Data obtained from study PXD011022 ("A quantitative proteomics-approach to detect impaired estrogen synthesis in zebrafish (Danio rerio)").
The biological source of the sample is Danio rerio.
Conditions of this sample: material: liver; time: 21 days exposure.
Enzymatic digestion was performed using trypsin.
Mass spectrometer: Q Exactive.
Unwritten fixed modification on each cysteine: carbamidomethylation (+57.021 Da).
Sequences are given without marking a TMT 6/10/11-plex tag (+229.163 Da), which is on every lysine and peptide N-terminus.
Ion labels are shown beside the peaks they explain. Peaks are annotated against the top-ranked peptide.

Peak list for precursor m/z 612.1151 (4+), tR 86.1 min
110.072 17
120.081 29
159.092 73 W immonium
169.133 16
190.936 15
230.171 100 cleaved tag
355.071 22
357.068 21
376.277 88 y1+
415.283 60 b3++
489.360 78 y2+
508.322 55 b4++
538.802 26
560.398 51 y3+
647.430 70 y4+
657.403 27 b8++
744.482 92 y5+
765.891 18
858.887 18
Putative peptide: KLEWIAGGTWTPSALK
Probability: 99%
Other possibilities: none close
Modified residues: only the fixed ones; Chemical formula: C107[13C]12H188N23[15N]3O28; Monoisotopic mass: 2444.4400 Da; Precursor error: -3.6 ppm; Explained intensity: 79%; Backbone bonds with an ion: 8 of 15; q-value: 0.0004; Source protein: Collagen alpha-2(VI) chain (col6a2, A0A8M9PVL2); Residues: 762-777; Measured neutral mass: 2444.431 Da